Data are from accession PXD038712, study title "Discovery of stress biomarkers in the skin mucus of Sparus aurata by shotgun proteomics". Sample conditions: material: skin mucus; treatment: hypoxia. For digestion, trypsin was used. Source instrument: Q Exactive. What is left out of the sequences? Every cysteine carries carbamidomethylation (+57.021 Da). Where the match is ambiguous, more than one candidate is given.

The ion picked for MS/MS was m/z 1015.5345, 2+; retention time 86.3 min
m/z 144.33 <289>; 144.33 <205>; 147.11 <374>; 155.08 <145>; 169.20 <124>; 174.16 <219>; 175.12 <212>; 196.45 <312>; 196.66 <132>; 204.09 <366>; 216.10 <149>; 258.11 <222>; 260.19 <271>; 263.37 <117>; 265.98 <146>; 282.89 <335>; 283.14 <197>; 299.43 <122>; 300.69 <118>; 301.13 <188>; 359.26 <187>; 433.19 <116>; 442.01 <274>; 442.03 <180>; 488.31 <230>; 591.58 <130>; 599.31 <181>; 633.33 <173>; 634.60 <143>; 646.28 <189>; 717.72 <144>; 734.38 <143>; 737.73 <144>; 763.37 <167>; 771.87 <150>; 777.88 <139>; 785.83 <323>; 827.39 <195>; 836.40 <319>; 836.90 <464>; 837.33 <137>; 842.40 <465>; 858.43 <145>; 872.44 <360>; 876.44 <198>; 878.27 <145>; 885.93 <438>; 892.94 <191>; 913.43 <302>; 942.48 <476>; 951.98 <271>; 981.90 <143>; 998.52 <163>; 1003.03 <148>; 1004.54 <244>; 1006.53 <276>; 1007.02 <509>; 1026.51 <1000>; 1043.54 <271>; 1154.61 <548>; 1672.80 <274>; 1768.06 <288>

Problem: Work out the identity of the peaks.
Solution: 147.11: y1, 258.11: internal QE, 260.19: y2, 359.26: y3, 488.31: y4, 599.31: b5, 633.33: b11-NH3^2+, 763.37: b13-NH3^2+, 771.87: b13^2+, 827.39: b14-H2O^2+, 836.40: b14^2+, 836.90: y14-NH3^2+, 842.40: b7, 858.43: y7-H2O, 876.44: y7, 885.93: b15^2+, 913.43: b8, 942.48: b16^2+, 998.52: a9, 1004.54: y8, 1006.53: prec-H2O^2+, 1007.02: prec-NH3^2+, 1026.51: b9, 1154.61: b10, 1672.80: y14-NH3

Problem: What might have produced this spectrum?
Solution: {"ALREENEALKQEMEVIK": "high"}

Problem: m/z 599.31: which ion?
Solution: m/z 599.31 is due to b5, that is, the first 5 residues (ALREE), charge 1+.

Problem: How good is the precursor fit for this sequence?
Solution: Calculation gives m/z 1015.5330, hence an error of +1.5 ppm.